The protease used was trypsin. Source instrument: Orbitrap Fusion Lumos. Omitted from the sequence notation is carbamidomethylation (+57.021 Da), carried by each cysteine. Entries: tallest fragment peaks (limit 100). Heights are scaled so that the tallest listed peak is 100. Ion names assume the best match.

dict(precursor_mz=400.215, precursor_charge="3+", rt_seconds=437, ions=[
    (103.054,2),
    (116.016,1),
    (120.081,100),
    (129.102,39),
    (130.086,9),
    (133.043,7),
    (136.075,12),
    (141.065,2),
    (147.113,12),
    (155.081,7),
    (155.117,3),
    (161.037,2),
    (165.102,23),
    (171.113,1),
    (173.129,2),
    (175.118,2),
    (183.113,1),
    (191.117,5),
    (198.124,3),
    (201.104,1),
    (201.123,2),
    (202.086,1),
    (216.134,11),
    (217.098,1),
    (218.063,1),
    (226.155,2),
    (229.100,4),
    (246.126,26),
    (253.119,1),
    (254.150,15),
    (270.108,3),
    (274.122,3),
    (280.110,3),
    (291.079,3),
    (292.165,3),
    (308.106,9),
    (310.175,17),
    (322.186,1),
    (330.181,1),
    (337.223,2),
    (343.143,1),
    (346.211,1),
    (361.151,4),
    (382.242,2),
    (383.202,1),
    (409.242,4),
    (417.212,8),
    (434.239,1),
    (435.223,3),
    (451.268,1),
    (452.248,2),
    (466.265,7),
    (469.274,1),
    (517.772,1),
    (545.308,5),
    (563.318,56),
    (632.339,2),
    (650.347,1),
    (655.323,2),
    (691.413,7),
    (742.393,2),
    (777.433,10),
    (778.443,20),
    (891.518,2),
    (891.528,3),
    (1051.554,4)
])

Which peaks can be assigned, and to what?
147.11: y1
310.18: y2
409.24: y3
466.27: y4
563.32: y5
691.41: y6
346.21: y6^2+
778.44: y7
891.53: y8
1051.55: y9
308.11: b2
129.10: y1-H2O
130.09: y1-NH3
292.17: y2-H2O
517.77: y9-NH3^2+
280.11: a2
155.08: int PG
173.13: int LS-CO
183.11: int LS-H2O
198.12: int SK-H2O
201.12: int LS
216.13: int SK
226.16: int KP
246.13: int CL-CO
254.15: int PGV
274.12: int CL
343.14: int CLS-H2O
361.15: int CLS
382.24: int KPGV
417.21: int PGVY
120.08: immonium F
133.04: immonium C(cam)
136.08: immonium Y

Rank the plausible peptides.
FCLSKPGVYK (firm)

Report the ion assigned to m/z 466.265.
The ion y4 gives the peak at m/z 466.265; it corresponds to the last 4 residues (GVYK), charge 1+.

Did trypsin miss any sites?
It has none.